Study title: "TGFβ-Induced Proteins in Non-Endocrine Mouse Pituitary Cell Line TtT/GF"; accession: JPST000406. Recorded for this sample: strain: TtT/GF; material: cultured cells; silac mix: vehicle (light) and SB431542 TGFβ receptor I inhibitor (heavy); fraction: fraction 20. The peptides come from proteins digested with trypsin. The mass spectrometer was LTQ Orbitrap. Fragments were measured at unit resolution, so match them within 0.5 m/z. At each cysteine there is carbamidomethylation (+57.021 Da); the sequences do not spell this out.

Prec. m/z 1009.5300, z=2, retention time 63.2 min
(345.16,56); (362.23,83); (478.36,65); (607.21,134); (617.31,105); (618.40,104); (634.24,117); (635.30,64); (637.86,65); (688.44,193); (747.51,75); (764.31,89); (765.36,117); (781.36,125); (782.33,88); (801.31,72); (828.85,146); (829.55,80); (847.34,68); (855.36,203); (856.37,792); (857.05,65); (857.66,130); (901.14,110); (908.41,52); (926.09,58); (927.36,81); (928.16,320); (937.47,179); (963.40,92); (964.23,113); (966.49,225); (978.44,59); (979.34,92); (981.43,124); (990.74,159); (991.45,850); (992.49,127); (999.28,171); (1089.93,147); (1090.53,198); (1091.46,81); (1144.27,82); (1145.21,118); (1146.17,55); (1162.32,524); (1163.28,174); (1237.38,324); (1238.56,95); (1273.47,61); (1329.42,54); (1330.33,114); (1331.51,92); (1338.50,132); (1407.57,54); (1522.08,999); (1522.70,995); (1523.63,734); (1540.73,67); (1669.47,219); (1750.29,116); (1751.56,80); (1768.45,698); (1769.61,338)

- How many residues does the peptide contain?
  It contains 18 residues.

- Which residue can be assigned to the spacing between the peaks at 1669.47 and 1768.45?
  A gap of 98.98 fits valine (V), residue mass 99.07.

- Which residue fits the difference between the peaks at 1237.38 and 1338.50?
  The difference is 101.12, which corresponds to threonine (T), residue mass 101.05.

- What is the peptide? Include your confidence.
  SNCK[Label:13C(6)]PSTFAYPAPLEVPK[Label:13C(6)] (0.99)

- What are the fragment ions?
  y6: 688.44
y8: 856.37
y10: 1090.53
y11: 1237.38
y12: 1338.50
y14: 1522.70
y15^2: 828.85
b7: 781.36
b8: 928.16
b9: 999.28
b10: 1162.32
b12: 1330.33
b14: 1540.73
b15: 1669.47
b16: 1768.45
y13-18: 1407.57
b7-17: 764.31
b10-18: 1144.27
b10-17: 1145.21
b16-17: 1751.56
y10+i: 1091.46
b10-17+i: 1146.17
b10+i: 1163.28
y11+i: 1238.56
b12+i: 1331.51
y14+i: 1523.63
b16+i: 1769.61